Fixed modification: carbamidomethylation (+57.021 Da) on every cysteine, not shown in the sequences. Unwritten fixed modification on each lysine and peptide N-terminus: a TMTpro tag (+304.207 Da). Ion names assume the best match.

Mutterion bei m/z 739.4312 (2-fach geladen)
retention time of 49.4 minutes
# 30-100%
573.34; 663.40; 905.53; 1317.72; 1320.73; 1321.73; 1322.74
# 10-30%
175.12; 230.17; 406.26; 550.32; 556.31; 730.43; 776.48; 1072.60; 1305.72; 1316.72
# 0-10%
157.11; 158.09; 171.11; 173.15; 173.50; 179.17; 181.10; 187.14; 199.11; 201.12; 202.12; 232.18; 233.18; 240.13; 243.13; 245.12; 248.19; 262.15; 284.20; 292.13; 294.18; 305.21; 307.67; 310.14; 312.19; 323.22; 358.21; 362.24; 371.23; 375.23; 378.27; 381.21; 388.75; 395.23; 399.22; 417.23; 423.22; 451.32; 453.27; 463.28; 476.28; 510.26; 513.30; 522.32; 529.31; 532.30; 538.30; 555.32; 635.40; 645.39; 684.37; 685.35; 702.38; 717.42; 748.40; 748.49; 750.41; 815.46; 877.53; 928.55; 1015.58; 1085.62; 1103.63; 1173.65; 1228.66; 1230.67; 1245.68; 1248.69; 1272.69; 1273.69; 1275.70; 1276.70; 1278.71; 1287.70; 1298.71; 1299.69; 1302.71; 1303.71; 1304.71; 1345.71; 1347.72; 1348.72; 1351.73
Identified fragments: 175.12 = y1, 262.15 = y2, 375.23 = y3, 476.28 = y4, 573.34 = y5, 702.38 = y6, 815.46 = y7, 928.55 = y8, 1015.58 = y9, 1072.60 = y10, 406.26 = b1, 463.28 = b2, 550.32 = b3, 663.40 = b4, 776.48 = b5, 905.53 = b6, 1103.63 = b8, 157.11 = y1-H2O, 158.09 = y1-NH3, 245.12 = y2-NH3, 358.21 = y3-NH3, 555.32 = y5-H2O, 556.31 = y5-NH3, 684.37 = y6-H2O, 685.35 = y6-NH3, 532.30 = b3-H2O, 645.39 = b4-H2O, 1085.62 = b8-H2O, 378.27 = a1, 522.32 = a3, 635.40 = a4, 748.49 = a5, 877.53 = a6, 730.43 = precursor-H2O 2+, 171.11 = internal PT-CO, 181.10 = internal PT-H2O, 199.11 = internal PT, 201.12 = internal SL, 243.13 = internal IE, 294.18 = internal PTI-H2O, 312.19 = internal PTI, 371.23 = internal GSLI, 399.22 = internal PTIS, 453.27 = internal LIEP, 305.21 = whole tag
Call: TGSLIEPTISR (99%)
Mods: only the fixed ones
Explained intensity: 53%
Species: Rattus norvegicus
Measured neutral mass: 1476.848 Da
Stretches of unproven order: none

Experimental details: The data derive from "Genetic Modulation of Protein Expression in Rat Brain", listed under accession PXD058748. The sample is from Rattus norvegicus. The sample: material: whole brain. Protein digestion was performed with trypsin. Mass spectrometer Orbitrap Fusion, fragmentation HCD.